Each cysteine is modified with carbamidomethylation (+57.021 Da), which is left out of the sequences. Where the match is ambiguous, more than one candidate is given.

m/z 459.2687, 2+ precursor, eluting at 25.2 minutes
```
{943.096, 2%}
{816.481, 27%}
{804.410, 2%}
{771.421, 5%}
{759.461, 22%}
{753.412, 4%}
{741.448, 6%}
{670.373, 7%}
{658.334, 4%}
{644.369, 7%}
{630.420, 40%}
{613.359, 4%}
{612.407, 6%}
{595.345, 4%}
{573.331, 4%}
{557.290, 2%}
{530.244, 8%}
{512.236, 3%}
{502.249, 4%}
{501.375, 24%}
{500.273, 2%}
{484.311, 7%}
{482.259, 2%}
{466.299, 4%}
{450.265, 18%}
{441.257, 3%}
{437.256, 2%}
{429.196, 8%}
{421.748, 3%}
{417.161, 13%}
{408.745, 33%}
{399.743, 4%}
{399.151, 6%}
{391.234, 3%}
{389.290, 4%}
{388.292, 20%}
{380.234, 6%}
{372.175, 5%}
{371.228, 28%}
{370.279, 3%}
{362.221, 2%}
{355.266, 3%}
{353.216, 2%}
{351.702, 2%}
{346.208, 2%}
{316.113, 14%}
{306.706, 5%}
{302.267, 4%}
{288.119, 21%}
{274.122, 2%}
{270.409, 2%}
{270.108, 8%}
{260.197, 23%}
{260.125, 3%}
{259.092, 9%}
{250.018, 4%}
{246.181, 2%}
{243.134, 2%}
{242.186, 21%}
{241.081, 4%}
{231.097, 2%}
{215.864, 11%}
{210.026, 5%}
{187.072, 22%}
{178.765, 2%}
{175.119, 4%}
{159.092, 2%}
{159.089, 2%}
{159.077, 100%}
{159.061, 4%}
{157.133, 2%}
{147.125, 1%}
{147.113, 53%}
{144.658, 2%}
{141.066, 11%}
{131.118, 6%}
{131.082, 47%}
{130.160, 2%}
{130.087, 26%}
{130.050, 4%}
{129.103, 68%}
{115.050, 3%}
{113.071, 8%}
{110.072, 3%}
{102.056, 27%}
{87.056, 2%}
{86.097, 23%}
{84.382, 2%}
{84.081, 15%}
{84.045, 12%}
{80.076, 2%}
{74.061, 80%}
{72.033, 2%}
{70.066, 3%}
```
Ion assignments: 74.061 a1+ | 84.045 Imm-E-H2O | 84.081 Imm-K-NH3 | 86.097 Imm-L/I | 102.056 Imm-E | 129.103 y1-H2O+ | 130.087 y1-NH3+ | 131.082 a2+ | 141.066 b2-H2O+ | 147.113 y1+ | 159.077 b2+ | 187.072 int. GE | 231.097 int. EE-CO | 241.081 int. EE-H2O | 242.186 y2-H2O+ | 243.134 int. EL | 259.092 int. EE | 260.125 a3+ | 260.197 y2+ | 270.108 b3-H2O+ | 288.119 b3+ | 306.706 y5-H2O++ | 316.113 int. GEE | 370.279 y3-H2O+ | 371.228 y6-H2O++ | 372.175 int. EEL | 380.234 y6++ | 388.292 y3+ | 399.151 b4-H2O+ | 399.743 y7-H2O++ | 408.745 y7++ | 417.161 b4+ | 429.196 int. GEEL | 450.265 prec-H2O++ | 484.311 int. ELKI | 500.273 int. EELK | 501.375 y4+ | 502.249 a5+ | 512.236 b5-H2O+ | 530.244 b5+ | 612.407 y5-H2O+ | 630.420 y5+ | 658.334 b6+ | 741.448 y6-H2O+ | 753.412 b7-H2O+ | 759.461 y6+ | 771.421 b7+ | 816.481 y7+
Rank 1: TGEELKIK (firm, 99%)
Modifications: none
Explained intensity: 86%
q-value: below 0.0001
Protein match: DNA-binding protein HU (Esi_0076_0101, D8LST5)
Location: 131-138
Precursor neutral mass: 916.523 Da
Residues whose order the peaks leave open: none

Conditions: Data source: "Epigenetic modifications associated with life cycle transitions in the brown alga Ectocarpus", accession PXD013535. Sample organism: Ectocarpus siliculosus. Sample conditions: strain: Ec32; material: histones from isolated nuclei; extract: acid-extracted histones, SDS-PAGE gel band, protease digest. Digestion was done with trypsin. For these measurements the instrument was Q Exactive HF-X and fragmentation was done by HCD.